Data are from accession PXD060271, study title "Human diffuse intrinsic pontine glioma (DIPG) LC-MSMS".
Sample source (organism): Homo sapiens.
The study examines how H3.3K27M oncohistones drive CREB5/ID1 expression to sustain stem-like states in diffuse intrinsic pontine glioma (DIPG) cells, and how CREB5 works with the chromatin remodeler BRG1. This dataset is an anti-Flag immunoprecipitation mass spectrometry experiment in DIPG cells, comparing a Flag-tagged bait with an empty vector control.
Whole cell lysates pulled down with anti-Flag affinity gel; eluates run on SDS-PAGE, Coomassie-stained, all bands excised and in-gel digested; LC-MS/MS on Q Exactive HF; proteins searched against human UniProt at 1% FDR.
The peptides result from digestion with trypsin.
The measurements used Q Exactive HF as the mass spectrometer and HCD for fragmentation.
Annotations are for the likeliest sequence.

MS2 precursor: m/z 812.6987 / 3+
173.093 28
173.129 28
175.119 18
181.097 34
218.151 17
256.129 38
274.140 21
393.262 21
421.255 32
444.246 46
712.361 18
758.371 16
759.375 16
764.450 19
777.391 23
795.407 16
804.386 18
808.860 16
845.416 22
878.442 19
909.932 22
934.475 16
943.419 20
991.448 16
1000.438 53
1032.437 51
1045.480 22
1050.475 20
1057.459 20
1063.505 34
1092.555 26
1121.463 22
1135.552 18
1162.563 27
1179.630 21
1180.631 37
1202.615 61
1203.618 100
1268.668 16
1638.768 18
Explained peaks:
- 173.093: b2
- 175.119: y1
- 256.129: b3-H2O
- 274.140: b3
- 808.860: y14²⁺
- 1000.438: y19-CH4SO²⁺
- 1032.437: y19²⁺
- 1057.459: y9-CH4SO
- 1121.463: y9
ID: TATVGGAMMGSTHIYDM(ox)STVM(ox)SR
Conf.: probable, 90%
Formula: C98H162N28O36S4 | Calculated mass: 2435.0589 Da | Explained intensity: 25% | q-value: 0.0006 | From protein: Splicing factor 3B subunit 2 (SF3B2, Q13435) | Protein positions: 792-814 | Protein's organism: Homo sapiens